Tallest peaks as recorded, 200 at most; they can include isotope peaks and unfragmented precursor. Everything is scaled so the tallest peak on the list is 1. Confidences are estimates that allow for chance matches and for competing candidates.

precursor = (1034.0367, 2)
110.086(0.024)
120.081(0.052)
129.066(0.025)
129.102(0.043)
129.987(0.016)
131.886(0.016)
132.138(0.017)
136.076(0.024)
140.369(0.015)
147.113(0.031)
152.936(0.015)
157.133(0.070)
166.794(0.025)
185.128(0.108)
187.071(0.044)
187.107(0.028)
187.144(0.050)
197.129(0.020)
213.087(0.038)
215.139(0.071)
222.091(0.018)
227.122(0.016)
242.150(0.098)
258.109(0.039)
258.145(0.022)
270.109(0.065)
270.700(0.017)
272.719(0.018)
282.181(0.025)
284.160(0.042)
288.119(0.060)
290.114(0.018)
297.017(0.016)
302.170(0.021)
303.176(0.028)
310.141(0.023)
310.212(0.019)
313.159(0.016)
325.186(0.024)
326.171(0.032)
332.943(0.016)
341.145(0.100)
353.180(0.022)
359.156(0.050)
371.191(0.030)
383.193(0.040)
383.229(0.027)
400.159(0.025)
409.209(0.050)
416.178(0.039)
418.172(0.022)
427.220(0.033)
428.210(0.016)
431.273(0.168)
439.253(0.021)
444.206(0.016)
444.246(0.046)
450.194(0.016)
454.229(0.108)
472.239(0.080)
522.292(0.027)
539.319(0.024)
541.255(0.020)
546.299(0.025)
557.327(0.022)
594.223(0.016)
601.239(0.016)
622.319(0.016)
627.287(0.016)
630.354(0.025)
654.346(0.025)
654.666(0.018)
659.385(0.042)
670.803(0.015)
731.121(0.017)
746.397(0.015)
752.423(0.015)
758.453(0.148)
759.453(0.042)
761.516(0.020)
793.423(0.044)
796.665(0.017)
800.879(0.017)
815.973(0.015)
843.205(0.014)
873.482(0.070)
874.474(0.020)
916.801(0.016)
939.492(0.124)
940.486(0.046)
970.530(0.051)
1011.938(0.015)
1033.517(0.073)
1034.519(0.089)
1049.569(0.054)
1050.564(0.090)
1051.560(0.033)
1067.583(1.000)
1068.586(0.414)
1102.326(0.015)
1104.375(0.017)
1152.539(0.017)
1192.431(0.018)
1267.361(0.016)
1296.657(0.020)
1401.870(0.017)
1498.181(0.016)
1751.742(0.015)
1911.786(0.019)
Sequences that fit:
#1 LAGETLSVNDPPDVLDRQK | 99%
Precursor mass error: -2.7 ppm
Bonds covered: 13 of 18
Taxon: Homo sapiens
Observed mass: 2066.059 Da
Order not shown by the fragments: L1-A2, L6-V8, N9-D10, R17-Q18
Annotation: 129.066 (int. AG) | 129.102 (y1-18) | 147.113 (y1) | 157.133 (a2) | 185.128 (b2) | 187.071 (int. GE) | 187.107 (int. SV) | 187.144 (int. TL-28) | 197.129 (int. TL-18) | 213.087 (int. DP) | 215.139 (int. TL) | 242.150 (b3) | 258.109 (int. AGE) | 258.145 (y2-17) | 270.109 (int. GET-18) | 284.160 (int. TLS-18) | 288.119 (int. GET) | 302.170 (int. TLS) | 310.141 (int. DPP) | 353.180 (b4-18) | 359.156 (int. AGET) | 371.191 (b4) | 409.209 (int. PPDV) | 416.178 (int. SVND) | 431.273 (y3) | 444.246 (a5) | 454.229 (b5-18) | 472.239 (b5) | 522.292 (int. PPDVL) | 546.299 (y4) | 654.346 (b7-18) | 659.385 (y5) | 758.453 (y6) | 759.453 (y6 13C) | 873.482 (y7) | 970.530 (y8) | 1049.569 (y9-18) | 1050.564 (y9-17) | 1051.560 (y9-17 13C) | 1067.583 (y9) | 1068.586 (y9 13C) | 1296.657 (y11)

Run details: The sample was taken from Homo sapiens. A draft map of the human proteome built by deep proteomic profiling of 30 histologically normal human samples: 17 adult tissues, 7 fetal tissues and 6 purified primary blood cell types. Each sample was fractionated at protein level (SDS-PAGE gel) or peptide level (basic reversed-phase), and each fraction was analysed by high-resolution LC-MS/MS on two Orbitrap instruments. Precursors were fragmented using HCD.